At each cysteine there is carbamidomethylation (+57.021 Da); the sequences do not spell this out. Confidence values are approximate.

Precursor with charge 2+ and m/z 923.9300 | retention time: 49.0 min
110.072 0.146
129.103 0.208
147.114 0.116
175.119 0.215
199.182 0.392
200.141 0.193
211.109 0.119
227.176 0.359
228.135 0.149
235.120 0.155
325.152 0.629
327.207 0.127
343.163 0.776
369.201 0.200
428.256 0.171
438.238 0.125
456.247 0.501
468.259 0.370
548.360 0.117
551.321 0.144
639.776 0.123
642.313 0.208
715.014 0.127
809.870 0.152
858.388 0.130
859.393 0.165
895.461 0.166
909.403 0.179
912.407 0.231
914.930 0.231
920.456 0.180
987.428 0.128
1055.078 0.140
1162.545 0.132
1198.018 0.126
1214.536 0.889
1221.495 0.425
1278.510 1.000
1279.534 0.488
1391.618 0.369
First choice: EVNLLGSM[+15.9949]ESESWGHR [firm, 99%]
Modified residues: oxidation on M8; Molecular formula: C77H119N23O28S; Theoretical neutral mass: 1845.8316 Da; Precursor mass error: +7.5 ppm; Bond coverage: 11 of 15; Taxon: Homo sapiens; Measured neutral mass: 1845.845 Da
Labelled peaks: 110.072 = imm(H), 175.119 = y1, 199.182 = int LL-CO, 200.141 = int NL-CO, 211.109 = b2-H2O, 227.176 = int LL, 228.135 = int NL, 325.152 = b3-H2O, 327.207 = int VNL, 343.163 = b3, 369.201 = y3, 438.238 = b4-H2O, 456.247 = b4, 551.321 = b5-H2O, 642.313 = y5, 809.870 = y14^2, 858.388 = y7, 859.393 = y15^2, 914.930 = prec-H2O^2, 987.428 = y8, 1221.495 = y10, 1278.510 = y11, 1391.618 = y12

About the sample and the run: Sampled organism(s): Homo sapiens. How were the ions fragmented? By HCD.